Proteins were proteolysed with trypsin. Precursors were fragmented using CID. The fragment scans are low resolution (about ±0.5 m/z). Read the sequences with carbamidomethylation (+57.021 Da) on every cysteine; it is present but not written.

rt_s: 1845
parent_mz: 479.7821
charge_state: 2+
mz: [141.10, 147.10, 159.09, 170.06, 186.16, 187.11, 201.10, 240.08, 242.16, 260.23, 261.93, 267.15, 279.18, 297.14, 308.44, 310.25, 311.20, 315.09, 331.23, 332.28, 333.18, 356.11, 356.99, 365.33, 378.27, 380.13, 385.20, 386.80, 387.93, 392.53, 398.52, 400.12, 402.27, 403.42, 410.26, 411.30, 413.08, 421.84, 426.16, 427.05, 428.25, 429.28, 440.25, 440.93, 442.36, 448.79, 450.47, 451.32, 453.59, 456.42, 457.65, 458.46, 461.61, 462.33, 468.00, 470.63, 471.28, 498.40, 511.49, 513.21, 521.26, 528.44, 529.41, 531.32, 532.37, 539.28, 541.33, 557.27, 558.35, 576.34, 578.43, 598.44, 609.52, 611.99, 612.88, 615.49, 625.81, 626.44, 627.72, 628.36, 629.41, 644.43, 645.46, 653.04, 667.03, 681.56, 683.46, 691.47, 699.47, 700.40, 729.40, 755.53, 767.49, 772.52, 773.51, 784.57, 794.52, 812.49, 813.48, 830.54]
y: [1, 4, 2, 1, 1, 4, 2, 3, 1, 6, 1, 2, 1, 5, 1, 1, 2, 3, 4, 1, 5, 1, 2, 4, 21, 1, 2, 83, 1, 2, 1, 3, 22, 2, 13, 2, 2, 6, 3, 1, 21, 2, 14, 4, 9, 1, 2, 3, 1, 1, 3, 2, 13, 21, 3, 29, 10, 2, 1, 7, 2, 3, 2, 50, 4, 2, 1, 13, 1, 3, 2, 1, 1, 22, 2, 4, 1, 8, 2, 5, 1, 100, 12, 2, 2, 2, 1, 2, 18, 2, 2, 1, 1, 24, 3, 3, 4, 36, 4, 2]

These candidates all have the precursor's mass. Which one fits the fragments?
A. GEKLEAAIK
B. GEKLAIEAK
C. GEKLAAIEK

A
b and y ion matches: 17 for A, 11 for B and 11 for C.

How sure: 99%
Fragment matches:
147.10: y1
260.23: y2
331.23: y3
402.27: y4
531.32: y5
644.43: y6
772.52: y7
386.80: y7++
451.32: y8++
187.11: b2
428.25: b4
557.27: b5
628.36: b6
699.47: b7
812.49: b8
385.20: y4-NH3
626.44: y6-H2O
442.36: y8-H2O++
297.14: b3-H2O
410.26: b4-H2O
794.52: b8-H2O
470.63: p-H2O++
403.42: y4 isotope
429.28: b4 isotope
532.37: y5 isotope
558.35: b5 isotope
629.41: b6 isotope
645.46: y6 isotope
700.40: b7 isotope
773.51: y7 isotope
813.48: b8 isotope